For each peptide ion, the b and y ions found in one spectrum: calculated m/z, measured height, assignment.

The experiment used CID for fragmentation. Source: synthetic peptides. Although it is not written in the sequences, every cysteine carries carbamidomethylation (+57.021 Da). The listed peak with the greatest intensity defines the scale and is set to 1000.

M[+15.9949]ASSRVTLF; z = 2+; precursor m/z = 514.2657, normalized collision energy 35
166.086  237 (y1)
219.080  266 (b2)
275.126  3 (b5^2+)
279.170  447 (y2)
306.112  53 (b3)
361.713  2 (y6^2+)
375.184  179 (b7^2+)
380.218  95 (y3)
393.144  19 (b4)
405.229  14 (y7^2+)
431.726  1000 (b8^2+)
440.748  25 (y8^2+)
479.286  25 (y4)
549.245  47 (b5)
635.388  54 (y5)
648.313  254 (b6)
722.420  213 (y6)
749.361  744 (b7)
809.452  433 (y7)
862.445  543 (b8)
880.489  49 (y8)

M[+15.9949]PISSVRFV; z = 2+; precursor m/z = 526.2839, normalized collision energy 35
245.095  206 (b2)
265.155  54 (y2)
304.182  2 (y5^2+)
358.180  345 (b3)
394.210  66 (b7^2+)
404.240  26 (y7^2+)
421.256  169 (y3)
445.212  87 (b4)
452.766  85 (y8^2+)
467.744  147 (b8^2+)
520.324  107 (y4)
532.244  11 (b5)
607.356  341 (y5)
631.312  13 (b6)
694.388  1000 (y6)
787.413  39 (b7)
807.472  374 (y7)
904.525  98 (y8)
934.482  7 (b8)

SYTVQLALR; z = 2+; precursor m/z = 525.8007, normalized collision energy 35
175.119  74 (y1)
236.666  9 (y4^2+)
251.103  253 (b2)
288.203  534 (y2)
300.695  17 (y5^2+)
350.229  9 (y6^2+)
352.150  187 (b3)
359.240  307 (y3)
400.753  142 (y7^2+)
451.219  136 (b4)
472.324  309 (y4)
482.285  46 (y8^2+)
579.277  87 (b5)
600.383  686 (y5)
692.361  129 (b6)
699.451  296 (y6)
763.398  255 (b7)
800.499  1000 (y7)
876.483  82 (b8)
963.562  1 (y8)

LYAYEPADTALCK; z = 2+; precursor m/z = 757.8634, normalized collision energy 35
277.155  83 (b2)
307.143  22 (y2)
348.192  100 (b3)
354.173  1 (y6^2+)
420.228  16 (y3)
438.218  14 (y8^2+)
491.265  17 (y4)
502.740  9 (y9^2+)
511.255  40 (b4)
584.271  10 (y10^2+)
592.312  45 (y5)
619.790  71 (y11^2+)
640.298  223 (b5)
701.321  33 (y12^2+)
707.339  24 (y6)
737.350  6 (b6)
778.376  15 (y7)
808.388  12 (b7)
875.429  1000 (y8)
923.415  21 (b8)
1004.472  285 (y9)
1024.462  10 (b9)
1095.499  13 (b10)
1167.535  175 (y10)
1208.583  19 (b11)
1238.572  203 (y11)
1368.614  13 (b12)
1401.635  2 (y12)